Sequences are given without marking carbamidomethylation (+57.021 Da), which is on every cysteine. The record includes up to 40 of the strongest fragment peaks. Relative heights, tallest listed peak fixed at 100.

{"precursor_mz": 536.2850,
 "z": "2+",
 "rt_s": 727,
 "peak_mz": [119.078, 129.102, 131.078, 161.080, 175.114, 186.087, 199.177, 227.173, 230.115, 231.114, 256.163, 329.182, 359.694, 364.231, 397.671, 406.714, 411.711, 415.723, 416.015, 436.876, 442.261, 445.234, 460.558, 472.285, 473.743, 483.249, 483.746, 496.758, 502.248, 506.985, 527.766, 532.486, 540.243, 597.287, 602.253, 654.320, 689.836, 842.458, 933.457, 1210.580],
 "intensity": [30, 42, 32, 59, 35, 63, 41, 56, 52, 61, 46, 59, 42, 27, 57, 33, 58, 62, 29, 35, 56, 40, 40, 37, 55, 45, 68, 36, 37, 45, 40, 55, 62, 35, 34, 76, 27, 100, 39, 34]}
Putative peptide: TQVLQPEEK, probability 0.98
Calculated monoisotopic mass: 1070.5608 Da
Mass error: -5.0 ppm
Bond coverage: 4 of 8
From protein: Mitochondrial inner membrane m-AAA protease component AFG3L2 (AFG3L2, Q9Y4W6)
Species: Homo sapiens
Residues the ladder does not order: T1-Q2, P6-K9
Marked peaks:
y7: 842.458
b3: 329.182
b4: 442.261
b2: 230.115
y1-18: 129.102
precursor-17^2: 527.766
y4: 502.248

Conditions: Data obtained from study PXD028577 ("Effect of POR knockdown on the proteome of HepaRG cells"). Taxonomy: Homo sapiens. The protease used was trypsin. The peptides were measured on 6550 iFunnel Q-TOF LC/MS.